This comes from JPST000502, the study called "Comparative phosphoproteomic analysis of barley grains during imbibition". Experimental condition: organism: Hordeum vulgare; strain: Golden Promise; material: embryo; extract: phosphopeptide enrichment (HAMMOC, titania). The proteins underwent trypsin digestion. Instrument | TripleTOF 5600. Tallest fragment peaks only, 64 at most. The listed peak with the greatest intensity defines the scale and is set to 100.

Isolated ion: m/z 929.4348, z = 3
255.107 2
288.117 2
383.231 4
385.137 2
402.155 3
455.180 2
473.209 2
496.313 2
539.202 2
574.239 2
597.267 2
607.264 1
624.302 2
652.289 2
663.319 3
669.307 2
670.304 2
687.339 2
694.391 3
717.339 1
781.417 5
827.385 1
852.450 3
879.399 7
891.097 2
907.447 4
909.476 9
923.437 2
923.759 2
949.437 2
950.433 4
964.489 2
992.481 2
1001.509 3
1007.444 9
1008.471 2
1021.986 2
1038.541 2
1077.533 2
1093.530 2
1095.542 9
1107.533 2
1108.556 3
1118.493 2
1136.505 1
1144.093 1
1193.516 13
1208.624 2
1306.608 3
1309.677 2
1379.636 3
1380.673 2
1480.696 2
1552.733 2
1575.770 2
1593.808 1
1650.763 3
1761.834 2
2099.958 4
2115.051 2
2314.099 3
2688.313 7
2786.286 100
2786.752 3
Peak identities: 663.319 [y5]; 879.399 [y7 +SE]; 950.433 [y8 +A]; 1007.444 [y9 +G]; 1136.505 [y10 +E]; 1193.516 [y11 +G]; 597.267 [y11²⁺]; 1306.608 [y12 +L]; 1650.763 [y16]; 1021.986 [y19²⁺ +TYK]; 2099.958 [y20 +G]; 2314.099 [y22 +TL]; 402.155 [b4]; 574.239 [b6 +AT]; 687.339 [b7 +L]; 1008.471 [b10 +GTY]; 1379.636 [b14]; 1480.696 [b15 +T]; 694.391 [y6-H3PO4]; 781.417 [y7-H3PO4]; 852.450 [y8-H3PO4]; 909.476 [y9-H3PO4]; 1038.541 [y10-H3PO4]; 1118.493 [y10-H2O]; 1095.542 [y11-H3PO4]; 1208.624 [y12-H3PO4]; 1309.677 [y13-H3PO4]; 1552.733 [y16-H3PO4]; 1001.509 [y20-H3PO4²⁺]; 2115.051 [y21-H3PO4]; 1108.556 [y22-H3PO4²⁺]; 1144.093 [y23-H3PO4²⁺]; 255.107 [b3-H2O]; 385.137 [b4-NH3]; 455.180 [b5-H2O]; 670.304 [b7-NH3]; 827.385 [b9-H2O]; 1575.770 [b16-H2O]; 1761.834 [b18-H2O]; 923.437 [precursor-H2O³⁺]; 923.759 [precursor-NH3³⁺]; 2786.286 [precursor]; 288.117 [int(SEA)]
Sequences that fit:
1. ANSEATLGTYKGDATLGEGASES(ph)LHVK	highly likely, 95%
2. ANSEATLGTYKGDATLGEGAS(ph)ESLHVK	less likely, 5%
The peaks do not settle the modification site.
Chemical formula: C114H185N32O47P | Calculated mass: 2785.2807 Da | Mass error: +0.7 ppm | Cleavages seen: 15 of 26 | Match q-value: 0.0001 | Measured neutral mass: 2785.283 Da